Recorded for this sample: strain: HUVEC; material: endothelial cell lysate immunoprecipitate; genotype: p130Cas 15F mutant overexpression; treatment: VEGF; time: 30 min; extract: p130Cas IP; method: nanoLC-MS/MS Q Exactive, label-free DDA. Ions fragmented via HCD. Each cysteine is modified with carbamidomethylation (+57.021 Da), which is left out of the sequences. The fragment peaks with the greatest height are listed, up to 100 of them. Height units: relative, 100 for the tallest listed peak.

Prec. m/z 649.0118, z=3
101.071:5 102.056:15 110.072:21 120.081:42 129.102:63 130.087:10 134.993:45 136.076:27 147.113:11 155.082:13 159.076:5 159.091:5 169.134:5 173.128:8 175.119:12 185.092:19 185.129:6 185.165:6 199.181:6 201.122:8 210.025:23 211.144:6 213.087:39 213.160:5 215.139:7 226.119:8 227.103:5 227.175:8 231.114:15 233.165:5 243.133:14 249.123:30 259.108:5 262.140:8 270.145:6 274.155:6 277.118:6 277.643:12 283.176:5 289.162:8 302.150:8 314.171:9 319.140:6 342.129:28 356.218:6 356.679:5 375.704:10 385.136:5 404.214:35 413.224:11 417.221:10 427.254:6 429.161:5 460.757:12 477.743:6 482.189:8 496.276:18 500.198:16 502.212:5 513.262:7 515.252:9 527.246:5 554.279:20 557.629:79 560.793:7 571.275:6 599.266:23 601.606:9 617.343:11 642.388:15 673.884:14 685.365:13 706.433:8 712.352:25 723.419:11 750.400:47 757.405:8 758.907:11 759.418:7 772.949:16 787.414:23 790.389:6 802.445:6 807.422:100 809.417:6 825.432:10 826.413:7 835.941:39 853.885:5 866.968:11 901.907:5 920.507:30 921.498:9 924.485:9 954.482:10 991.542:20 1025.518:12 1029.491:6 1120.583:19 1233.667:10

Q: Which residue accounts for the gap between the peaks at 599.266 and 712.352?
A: The peaks are 113.086 apart, matching leucine or isoleucine (L/I) with residue mass 113.084.

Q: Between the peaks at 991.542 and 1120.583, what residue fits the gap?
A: The gap comes to 129.041. The residue that fits is glutamate (E), residue mass 129.043.

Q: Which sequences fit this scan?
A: PDESAVLLEAIGPVHQNR (0.99)

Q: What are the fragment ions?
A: 101.071: Q immonium; 102.056: E immonium; 110.072: H immonium; 155.082: int GP; 159.076: int SA; 175.119: y1; 185.092: a2; 185.129: int AI; 185.165: int VL-CO; 199.181: int LL-CO; 213.087: b2; 213.160: int VL; 215.139: int LE-CO; 227.175: int LL; 243.133: int LE; 277.643: y4^2+; 289.162: y2; 314.171: int LEA; 342.129: b3; 356.218: int LLE; 375.704: y6^2+; 404.214: y7^2+; 417.221: y3; 427.254: int LLEA; 429.161: b4; 460.757: y8^2+; 482.189: b5-H2O; 496.276: y9^2+; 500.198: b5; 554.279: y4; 560.793: y10^2+; 571.275: a6; 599.266: b6; 617.343: y11^2+; 673.884: y12^2+; 712.352: b7; 723.419: y13^2+; 750.400: y6; 790.389: y7-NH3; 802.445: y15^2+; 807.422: y7; 825.432: b8; 866.968: y16^2+; 920.507: y8; 924.485: y17^2+; 954.482: b9; 991.542: y9; 1025.518: b10; 1120.583: y10; 1233.667: y11

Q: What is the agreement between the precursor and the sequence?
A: The m/z should be 649.0094 in theory, so the error is +3.6 ppm.